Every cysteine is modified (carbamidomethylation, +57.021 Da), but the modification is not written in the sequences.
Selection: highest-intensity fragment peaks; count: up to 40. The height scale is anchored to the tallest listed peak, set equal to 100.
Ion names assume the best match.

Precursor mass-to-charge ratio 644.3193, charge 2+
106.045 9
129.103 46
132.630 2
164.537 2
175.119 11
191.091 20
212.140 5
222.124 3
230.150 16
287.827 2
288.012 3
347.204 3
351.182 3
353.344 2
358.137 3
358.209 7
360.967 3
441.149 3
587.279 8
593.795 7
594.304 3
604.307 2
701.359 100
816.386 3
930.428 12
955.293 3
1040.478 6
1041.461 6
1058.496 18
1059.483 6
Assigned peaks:
ion	m/z
y1	175.119
b2-H2O	212.140
b2	230.150
y3	347.204
y7 2+	351.182
QND internal	358.137
b3	358.209
b5	587.279
y11 2+	593.795
y6	604.307
y7	701.359
y8	816.386
y9	930.428
y10-H2O	1040.478
y10-NH3	1041.461
y10	1058.496
Best match: TKQNDPGAETAR (confident)
Theoretical neutral mass: 1286.6215 Da; Precursor error: +2.0 ppm; Share of listed intensity explained: 66%; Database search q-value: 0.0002; Protein match: Transketolase 2 (tktB, A0ABY3YVY9); Protein's organism: Streptomyces rimosus; Order not fixed by the main ion series: G7-E9, T10-A11

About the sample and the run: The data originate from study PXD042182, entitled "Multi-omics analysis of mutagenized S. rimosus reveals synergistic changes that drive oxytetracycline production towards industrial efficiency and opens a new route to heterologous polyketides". Material from Streptomyces rimosus subsp. rimosus was analysed. Recorded for this sample: material: cells. The enzyme used for digestion was trypsin. The instrument used was Q Exactive HF. Multiply charged fragments may be listed at their singly charged m/z, since the data were charge-deconvoluted.